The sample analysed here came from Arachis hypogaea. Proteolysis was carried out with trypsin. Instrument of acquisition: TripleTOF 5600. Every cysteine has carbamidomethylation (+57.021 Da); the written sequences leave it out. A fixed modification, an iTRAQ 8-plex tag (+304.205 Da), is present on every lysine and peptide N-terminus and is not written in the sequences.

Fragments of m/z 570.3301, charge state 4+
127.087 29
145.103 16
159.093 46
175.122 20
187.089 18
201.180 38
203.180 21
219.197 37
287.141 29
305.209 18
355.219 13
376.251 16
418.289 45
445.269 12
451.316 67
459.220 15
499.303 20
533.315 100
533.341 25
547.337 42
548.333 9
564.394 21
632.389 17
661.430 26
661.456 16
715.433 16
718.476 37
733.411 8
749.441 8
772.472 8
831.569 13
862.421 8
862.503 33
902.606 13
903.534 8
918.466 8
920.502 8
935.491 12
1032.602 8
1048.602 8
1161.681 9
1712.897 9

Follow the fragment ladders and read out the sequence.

At charge 4+, a precursor m/z of 570.3301 gives a neutral mass of 2277.291 Da.

y-ion ladder, read starting at the C-terminus, from H2O plus a proton (19.018):
y1 451.316: +432.298 = K(+304.21)
y2 564.394: +113.078 = L/I
y3 661.456: +97.062 = P
y4 718.476: +57.020 = G
y5 831.569: +113.093 = L/I
y6 902.606: +71.037 = A
From the last y ion up to MH+: 1375.69 = a gap that this step does not resolve

b-ion series, N-terminus onward, starting at 1.007 (a proton):
b1 418.289: +417.282 = L/I with the terminal +304.21
b2 533.315: +115.026 = D
b3 632.389: +99.074 = V

Across the two ladders, b 632.389 to the complement of y 902.606: 744.31 = a gap that this step does not resolve

From these steps alone: LDV(744.31 Da)ALGPLK. Read L as L or I.

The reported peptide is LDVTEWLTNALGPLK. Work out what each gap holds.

744.31: TEWLTN, 744.344 by calculation
Whole peptide: calculated 2277.319 Da, measured 2277.291.

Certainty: very strong, 99%
Peak annotations:
159.093  imm W
305.209  intact tag
418.289  b1
451.316  y1
533.315  b2
564.394  y2
632.389  b3
661.456  y3
715.433  b4-H2O
718.476  y4
831.569  y5
902.606  y6